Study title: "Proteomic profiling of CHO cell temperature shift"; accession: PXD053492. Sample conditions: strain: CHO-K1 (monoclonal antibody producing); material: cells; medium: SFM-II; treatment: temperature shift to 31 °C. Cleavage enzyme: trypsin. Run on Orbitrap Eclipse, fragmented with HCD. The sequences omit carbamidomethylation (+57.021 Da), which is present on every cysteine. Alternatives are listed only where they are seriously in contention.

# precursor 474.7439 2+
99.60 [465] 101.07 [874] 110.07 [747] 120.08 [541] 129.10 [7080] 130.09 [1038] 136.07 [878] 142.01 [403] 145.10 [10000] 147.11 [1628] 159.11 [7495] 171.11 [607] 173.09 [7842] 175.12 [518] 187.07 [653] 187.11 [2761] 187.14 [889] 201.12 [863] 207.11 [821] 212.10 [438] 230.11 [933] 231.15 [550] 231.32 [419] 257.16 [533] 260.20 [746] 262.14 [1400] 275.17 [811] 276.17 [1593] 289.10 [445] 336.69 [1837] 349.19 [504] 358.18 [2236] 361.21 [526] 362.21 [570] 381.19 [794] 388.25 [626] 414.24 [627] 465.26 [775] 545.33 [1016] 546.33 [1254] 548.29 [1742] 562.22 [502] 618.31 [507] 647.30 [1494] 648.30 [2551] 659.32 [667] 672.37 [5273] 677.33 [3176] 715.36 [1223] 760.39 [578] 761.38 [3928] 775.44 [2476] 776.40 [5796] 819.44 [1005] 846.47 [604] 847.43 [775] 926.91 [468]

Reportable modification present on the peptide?
Negative.

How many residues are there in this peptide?
9 residues.

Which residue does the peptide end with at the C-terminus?
Residue: lysine (K).

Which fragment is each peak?
145.10 [a_2], 173.09 [b_2], 129.10 [y_1-H2O], 776.40 [y_7], 677.33 [y_6], 548.29 [y_5], 147.11 [y_1], 130.09 [y_1-NH3], 847.43 [y_8], 260.20 [y_2], 659.32 [y_6-H2O], 388.25 [y_4], 289.10 [CGA internal]

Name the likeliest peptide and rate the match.
TAVECGALK
Probability correct: 99%